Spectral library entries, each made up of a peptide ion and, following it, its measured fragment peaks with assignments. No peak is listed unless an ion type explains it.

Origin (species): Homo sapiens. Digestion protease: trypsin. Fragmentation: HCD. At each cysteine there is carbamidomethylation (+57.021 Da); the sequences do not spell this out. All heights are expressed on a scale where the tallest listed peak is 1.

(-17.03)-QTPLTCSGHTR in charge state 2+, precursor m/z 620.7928
m/z 110.072 (I=0.087) "imm(H)"
m/z 133.044 (I=0.137) "imm(C(cam))"
m/z 175.120 (I=0.168) "y1+"
m/z 183.150 (I=0.451) "int PL-CO"
m/z 211.145 (I=0.213) "int PL"
m/z 276.168 (I=0.122) "y2+"
m/z 292.130 (I=0.205) "b3-H2O+"
m/z 294.182 (I=0.098) "int TPL-H2O"
m/z 310.141 (I=0.344) "b3+"
m/z 312.192 (I=0.164) "int TPL"
m/z 395.230 (I=0.096) "a4+"
m/z 409.683 (I=0.126) "y7++"
m/z 423.226 (I=0.067) "b4+"
m/z 470.247 (I=0.168) "y4+"
m/z 505.746 (I=0.192) "y9-H2O++"
m/z 514.752 (I=0.292) "y9++"
m/z 524.272 (I=0.077) "b5+"
m/z 557.279 (I=0.357) "y5+"
m/z 717.312 (I=0.645) "y6+"
m/z 800.350 (I=0.088) "y7-H2O+"
m/z 818.359 (I=1.000) "y7+"
m/z 931.445 (I=0.224) "y8+"
m/z 1028.497 (I=0.067) "y9+"
Confidence: almost certain, 99%

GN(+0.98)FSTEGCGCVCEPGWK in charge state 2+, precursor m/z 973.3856
m/z 120.082 (I=0.593) "imm(F)"
m/z 129.103 (I=0.038) "y1-H2O+"
m/z 130.087 (I=0.037) "y1-NH3+"
m/z 133.044 (I=0.034) "imm(C(cam))"
m/z 147.114 (I=0.072) "y1+"
m/z 155.082 (I=0.041) "int PG"
m/z 159.093 (I=0.121) "imm(W)"
m/z 173.057 (I=0.031) "b2+"
m/z 203.104 (I=0.028) "int TE-CO"
m/z 217.098 (I=0.039) "int FS-H2O"
m/z 218.061 (I=0.031) "int GC"
m/z 231.099 (I=0.040) "int TE"
m/z 235.109 (I=0.073) "int FS"
m/z 320.126 (I=0.080) "b3+"
m/z 333.194 (I=0.096) "y2+"
m/z 341.163 (I=0.085) "int PGW"
m/z 389.148 (I=0.047) "b4-H2O+"
m/z 390.216 (I=0.089) "y3+"
m/z 407.159 (I=0.039) "b4+"
m/z 469.259 (I=0.036) "y4-H2O+"
m/z 487.269 (I=1.000) "y4+"
m/z 490.200 (I=0.031) "b5-H2O+"
m/z 598.301 (I=0.088) "y5-H2O+"
m/z 616.312 (I=0.081) "y5+"
m/z 619.240 (I=0.031) "b6-H2O+"
m/z 776.344 (I=0.178) "y6+"
m/z 875.414 (I=0.082) "y7+"
m/z 1035.440 (I=0.038) "y8+"
m/z 1092.467 (I=0.174) "y9+"
m/z 1252.497 (I=0.059) "y10+"
m/z 1253.499 (I=0.060) "y10+ M+1"
m/z 1309.521 (I=0.208) "y11+"
m/z 1438.567 (I=0.051) "y12+"
m/z 1439.566 (I=0.068) "y12+ M+1"
Confidence: almost certain, 99%

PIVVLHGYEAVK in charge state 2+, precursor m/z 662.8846
m/z 110.072 (I=0.235) "imm(H)"
m/z 129.102 (I=0.651) "y1-H2O+"
m/z 130.086 (I=0.526) "y1-NH3+"
m/z 136.076 (I=0.253) "imm(Y)"
m/z 147.113 (I=0.918) "y1+"
m/z 183.149 (I=0.785) "a2+"
m/z 211.144 (I=1.000) "b2+"
m/z 246.181 (I=0.352) "y2+"
m/z 310.212 (I=0.598) "b3+"
m/z 409.284 (I=0.259) "b4+"
m/z 557.817 (I=0.213) "y10++"
m/z 666.346 (I=0.363) "y6+"
m/z 803.406 (I=0.560) "y7+"
m/z 916.486 (I=0.351) "y8+"
m/z 1015.553 (I=0.319) "y9+"
m/z 1079.589 (I=0.134) "b10+"
m/z 1114.624 (I=0.415) "y10+"
Confidence: almost certain, 99%